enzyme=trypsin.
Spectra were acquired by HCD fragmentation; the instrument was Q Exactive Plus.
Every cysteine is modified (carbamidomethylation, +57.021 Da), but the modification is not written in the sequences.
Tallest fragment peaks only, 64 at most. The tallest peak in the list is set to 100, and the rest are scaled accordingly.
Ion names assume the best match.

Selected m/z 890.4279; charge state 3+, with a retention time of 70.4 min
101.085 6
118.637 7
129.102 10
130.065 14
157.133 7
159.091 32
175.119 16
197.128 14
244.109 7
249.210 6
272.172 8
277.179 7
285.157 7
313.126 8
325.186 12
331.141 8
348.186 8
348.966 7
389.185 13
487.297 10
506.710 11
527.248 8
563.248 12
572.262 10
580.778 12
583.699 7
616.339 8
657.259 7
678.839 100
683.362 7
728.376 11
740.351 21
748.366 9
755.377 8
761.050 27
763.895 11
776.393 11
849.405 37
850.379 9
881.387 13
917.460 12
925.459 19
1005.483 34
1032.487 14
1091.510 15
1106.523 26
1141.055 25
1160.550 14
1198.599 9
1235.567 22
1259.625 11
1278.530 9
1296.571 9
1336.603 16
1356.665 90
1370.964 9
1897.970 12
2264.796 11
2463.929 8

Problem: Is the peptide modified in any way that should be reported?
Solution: No.

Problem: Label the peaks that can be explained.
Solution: y12++ 678.84 | y12+ 1356.67 | W immonium 159.09 | y22+++ 761.05 | y22++ 1141.06 | y1+ 175.12 | internal-VP 197.13 | y10+ 1160.55 | y9+ 1032.49 | y8+ 917.46 | y10++ 580.78 | internal-PVQ 325.19 | y13++ 728.38 | y11+ 1259.63 | y14++ 763.90 | y4+ 487.30 | y10-NH3++ 572.26 | b13-NH3+ 1296.57 | y23++ 1198.60 | y14-NH3++ 755.38 | y5+ 616.34 | internal-PVQDS 527.25 | y2+ 272.17 | b6+ 657.26

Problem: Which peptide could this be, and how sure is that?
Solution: WSDPGNGTQSLAVPVQDSDVESKPR
Conf.: very strong, 99%
Other candidates: none